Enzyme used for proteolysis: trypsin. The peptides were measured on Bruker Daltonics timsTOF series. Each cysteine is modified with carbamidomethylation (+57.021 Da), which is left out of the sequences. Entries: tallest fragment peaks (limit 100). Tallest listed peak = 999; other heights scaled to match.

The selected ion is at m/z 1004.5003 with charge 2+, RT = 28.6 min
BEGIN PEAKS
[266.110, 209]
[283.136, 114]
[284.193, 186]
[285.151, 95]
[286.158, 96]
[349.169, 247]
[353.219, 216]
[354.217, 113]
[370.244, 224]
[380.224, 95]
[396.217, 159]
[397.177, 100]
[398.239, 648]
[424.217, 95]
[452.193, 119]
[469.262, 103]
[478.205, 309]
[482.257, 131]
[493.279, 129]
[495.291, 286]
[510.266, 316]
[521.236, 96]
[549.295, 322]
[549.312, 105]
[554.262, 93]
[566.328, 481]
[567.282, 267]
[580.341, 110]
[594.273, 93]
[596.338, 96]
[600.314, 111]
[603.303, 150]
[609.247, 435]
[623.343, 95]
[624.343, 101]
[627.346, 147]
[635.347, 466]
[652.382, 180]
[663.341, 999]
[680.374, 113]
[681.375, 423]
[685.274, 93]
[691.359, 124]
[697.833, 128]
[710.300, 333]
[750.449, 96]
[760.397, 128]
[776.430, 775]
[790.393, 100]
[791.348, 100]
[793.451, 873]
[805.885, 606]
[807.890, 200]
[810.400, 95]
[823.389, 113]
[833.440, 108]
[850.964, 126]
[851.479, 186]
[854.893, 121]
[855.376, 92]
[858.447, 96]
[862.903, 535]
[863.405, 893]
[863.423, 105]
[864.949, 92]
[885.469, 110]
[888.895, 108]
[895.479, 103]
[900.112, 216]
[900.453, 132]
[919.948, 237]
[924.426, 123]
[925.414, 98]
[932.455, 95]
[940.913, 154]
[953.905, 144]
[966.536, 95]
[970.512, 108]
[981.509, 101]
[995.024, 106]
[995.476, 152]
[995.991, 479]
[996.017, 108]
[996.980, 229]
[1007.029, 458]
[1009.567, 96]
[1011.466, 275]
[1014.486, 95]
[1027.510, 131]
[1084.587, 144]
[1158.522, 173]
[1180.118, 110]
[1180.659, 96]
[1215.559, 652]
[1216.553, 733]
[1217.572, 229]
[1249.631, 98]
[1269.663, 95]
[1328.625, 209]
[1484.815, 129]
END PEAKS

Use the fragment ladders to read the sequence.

Converting the precursor at m/z 1004.5003 (2+) to neutral mass gives 2006.986 Da.

y ladder, starting at 19.018 for water plus a proton, read from the C-terminus:
y(n) 349.169: +330.151 = unidentified residues
y(n) 478.205: +129.036 = E
y(n) 609.247: +131.042 = M
y(n) 710.300: +101.053 = T
y(n) 823.389: +113.089 = L/I
y(n) 924.426: +101.037 = T
y(n) 1011.466: +87.040 = S
y(n) 1158.522: +147.056 = F
y(n) 1215.559: +57.037 = G
y(n) 1328.625: +113.066 = L/I
Spacing between the final y ion and MH+: 679.37 = unidentified residues

Here is the b series, read from the N-terminus and starting from a proton (1.007):
b(n) 284.193: +283.186 = unidentified residues
b(n) 398.239: +114.046 = N
b(n) 495.291: +97.052 = P
b(n) 566.328: +71.037 = A
b(n) 680.374: +114.046 = N
b(n) 793.451: +113.077 = L/I
b(n) 1084.587: +291.136 = perhaps Q + Y (order unknown)

These steps get as far as [283.186]NPANLGFSTLTME[330.151], leaving the gaps open. L stands for leucine or isoleucine, which have the same mass.

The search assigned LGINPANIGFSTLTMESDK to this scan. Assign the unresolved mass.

LGI weighs 283.190, for the gap of 283.186.
SDK weighs 330.154, for the gap of 330.151.
Whole peptide: calculated 2006.998 Da, measured 2006.986.

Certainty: 99%
Interpreted peaks:
663.34: b7-NH3
863.41: y16(2+) 13C
793.45: b8
776.43: b8-NH3
1216.55: y11 13C
1215.56: y11
398.24: b4
805.89: y15(2+)
862.90: y16(2+)
566.33: b6
995.99: precursor-NH3(2+)
609.25: y5
710.30: y6
549.30: b6-NH3
478.21: y4
495.29: b5
1011.47: y9
349.17: y3
370.24: a4
1328.63: y12
284.19: b3
1158.52: y10
995.48: precursor-H2O(2+)
1084.59: b11
924.43: y8
283.14: internal NPA
680.37: b7
823.39: y7
600.31: internal PANIGF
833.44: b9-NH3
397.18: internal NPAN
285.15: internal GIN
380.22: b4-H2O